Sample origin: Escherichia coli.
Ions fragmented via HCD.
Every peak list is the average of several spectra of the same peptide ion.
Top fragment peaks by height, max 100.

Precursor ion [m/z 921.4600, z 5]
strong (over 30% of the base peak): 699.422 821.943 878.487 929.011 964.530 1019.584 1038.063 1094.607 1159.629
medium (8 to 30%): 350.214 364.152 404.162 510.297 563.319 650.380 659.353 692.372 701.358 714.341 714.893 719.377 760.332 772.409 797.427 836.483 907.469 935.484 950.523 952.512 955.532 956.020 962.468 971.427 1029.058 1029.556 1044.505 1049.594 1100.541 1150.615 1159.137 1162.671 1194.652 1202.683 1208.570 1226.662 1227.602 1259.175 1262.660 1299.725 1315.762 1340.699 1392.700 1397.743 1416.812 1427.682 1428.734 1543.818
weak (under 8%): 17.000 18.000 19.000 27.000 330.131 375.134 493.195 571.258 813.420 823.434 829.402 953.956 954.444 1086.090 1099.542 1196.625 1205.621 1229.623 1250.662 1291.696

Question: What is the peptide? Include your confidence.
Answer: {"GSQMQDLTQPQHINTMLYEAELFATLVDEHLVNHPGLAVSR": "99%"}

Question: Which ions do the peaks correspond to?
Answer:
| m/z | ion |
|---|---|
| 1038.063 | y19²⁺ |
| 964.530 | y18²⁺ |
| 929.011 | y17²⁺ |
| 821.943 | y15²⁺ |
| 699.422 | y7 |
| 1159.629 | y21²⁺ M+1 |
| 1094.607 | y20²⁺ |
| 878.487 | y16²⁺ |
| 772.409 | y14²⁺ |
| 1194.652 | y22²⁺ |
| 1159.137 | y21²⁺ |
| 950.523 | y9 |
| 1049.594 | y10 |
| 1029.556 | y19-NH3²⁺ |
| 1340.699 | y24²⁺ |
| 1259.175 | y23²⁺ |
| 714.893 | y13²⁺ |
| 1162.671 | y11 |
| 836.483 | y8 |
| 404.162 | b4 |
| 956.020 | y18-NH3²⁺ |
| 1029.058 | y19-H2O²⁺ |
| 692.372 | y19³⁺ |
| 650.380 | y12²⁺ |
| 955.532 | y18-H2O²⁺ |
| 962.468 | b17²⁺ |
| 350.214 | y7²⁺ |
| 1299.725 | y12 |
| 760.332 | b7 |
| 1543.818 | y14 |
| 971.427 | b9-H2O |
| 1150.615 | y21-NH3²⁺ |
| 1208.570 | b21²⁺ |
| 364.152 | internal YEA |
| 954.444 | b17-NH3²⁺ M+1 |
| 1250.662 | y23-NH3²⁺ |
| 493.195 | internal YEAE |
| 1205.621 | y32³⁺ |
| 953.956 | b17-NH3²⁺ |
| 1086.090 | y20-NH3²⁺ |
| 375.134 | internal MQD |
| 813.420 | y15-NH3²⁺ |
| 330.131 | internal EAE |

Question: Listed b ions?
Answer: b4, b7, b17 and b21.